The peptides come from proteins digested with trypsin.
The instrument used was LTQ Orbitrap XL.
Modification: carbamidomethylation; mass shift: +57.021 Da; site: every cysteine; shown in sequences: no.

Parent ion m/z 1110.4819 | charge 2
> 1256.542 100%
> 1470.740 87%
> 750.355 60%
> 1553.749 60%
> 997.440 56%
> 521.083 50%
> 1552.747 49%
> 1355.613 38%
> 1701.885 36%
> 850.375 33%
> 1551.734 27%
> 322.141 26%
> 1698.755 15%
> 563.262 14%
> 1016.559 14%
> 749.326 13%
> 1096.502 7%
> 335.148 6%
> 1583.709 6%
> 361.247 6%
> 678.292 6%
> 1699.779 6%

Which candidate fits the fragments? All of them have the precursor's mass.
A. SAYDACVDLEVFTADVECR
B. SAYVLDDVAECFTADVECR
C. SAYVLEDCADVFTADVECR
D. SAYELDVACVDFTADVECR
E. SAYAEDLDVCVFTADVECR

E

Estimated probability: 0.99
Assigned peaks: y2+ = 335.148, y4+ = 563.262, y5+ = 678.292, y6+ = 749.326, y7+ = 850.375, y8+ = 997.440, y9+ = 1096.502, y10+ = 1256.542, y11+ = 1355.613, y13+ = 1583.709, y14+ = 1698.755, b3+ = 322.141